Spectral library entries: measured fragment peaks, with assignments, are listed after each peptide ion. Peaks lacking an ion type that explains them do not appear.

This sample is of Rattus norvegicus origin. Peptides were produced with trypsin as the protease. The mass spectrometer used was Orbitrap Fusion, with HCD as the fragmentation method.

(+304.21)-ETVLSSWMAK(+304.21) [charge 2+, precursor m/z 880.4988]
1. 159.092  99 [W immonium]
2. 274.118  73 [int(SW)]
3. 305.214  358 [intact tag]
4. 406.262  232 [a1+]
5. 434.257  842 [b1+]
6. 451.320  993 [y1+]
7. 507.310  131 [a2+]
8. 517.294  137 [b2-H2O+]
9. 522.357  649 [y2+]
10. 535.305  799 [b2+]
11. 606.379  287 [a3+]
12. 616.362  239 [b3-H2O+]
13. 634.373  1000 [b3+]
14. 653.398  426 [y3+]
15. 719.461  82 [a4+]
16. 747.457  730 [b4+]
17. 816.479  189 [b5-H2O+]
18. 834.490  319 [b5+]
19. 839.477  229 [y4+]
20. 903.511  392 [b6-H2O+]
21. 921.521  206 [b6+]
22. 926.508  211 [y5+]
23. 1013.541  226 [y6+]
24. 1079.605  147 [a7+]
25. 1089.590  188 [b7-H2O+]
26. 1107.598  74 [b7+]
27. 1126.625  138 [y7+]
28. 1238.641  94 [b8+]
Posterior probability: 99%

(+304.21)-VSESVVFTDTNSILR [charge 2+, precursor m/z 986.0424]
1. 120.081  110 [F immonium]
2. 158.093  113 [y1-NH3+]
3. 175.119  333 [y1+]
4. 305.214  850 [intact tag]
5. 376.288  452 [a1+]
6. 404.283  649 [b1+]
7. 620.356  161 [b3+]
8. 703.409  1000 [y6+]
9. 707.389  160 [b4+]
10. 806.457  241 [b5+]
11. 905.525  169 [b6+]
12. 906.527  180 [b6+ isotope]
Posterior probability: 98%

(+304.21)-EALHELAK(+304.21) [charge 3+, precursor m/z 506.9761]
1. 239.114  56 [int(HE-CO)]
2. 249.098  78 [int(HE-H2O)]
3. 267.109  95 [int(HE)]
4. 305.214  339 [intact tag]
5. 378.222  264 [b4++]
6. 434.257  307 [b1+]
7. 442.743  145 [b5++]
8. 451.320  337 [y1+]
9. 477.299  65 [a2+]
10. 505.294  711 [b2+]
11. 522.357  373 [y2+]
12. 590.383  181 [a3+]
13. 618.378  1000 [b3+]
14. 635.441  222 [y3+]
15. 764.484  88 [y4+]
Posterior probability: 99%

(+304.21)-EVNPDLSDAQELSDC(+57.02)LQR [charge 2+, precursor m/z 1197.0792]
1. 175.119  113 [y1+]
2. 213.087  68 [int(PD)]
3. 286.151  69 [y2-NH3+]
4. 303.177  55 [y2+]
5. 305.214  152 [intact tag]
6. 406.262  292 [a1+]
7. 416.261  58 [y3+]
8. 434.256  1000 [b1+]
9. 505.331  135 [a2+]
10. 533.325  309 [b2+]
11. 576.292  879 [y4+]
12. 619.372  88 [a3+]
13. 647.368  569 [b3+]
14. 691.317  62 [y5+]
15. 778.350  66 [y6+]
16. 859.448  249 [b5+]
17. 891.436  155 [y7+]
18. 972.529  96 [b6+]
19. 1174.587  80 [b8+]
20. 1219.572  505 [y10+]
21. 1334.595  73 [y11+]
22. 1421.627  86 [y12+]
23. 1534.714  287 [y13+]
24. 1729.758  54 [y15-NH3+]
25. 1746.790  164 [y15+]
26. 1860.840  58 [y16+]
27. 1959.908  59 [y17+]
Posterior probability: 99%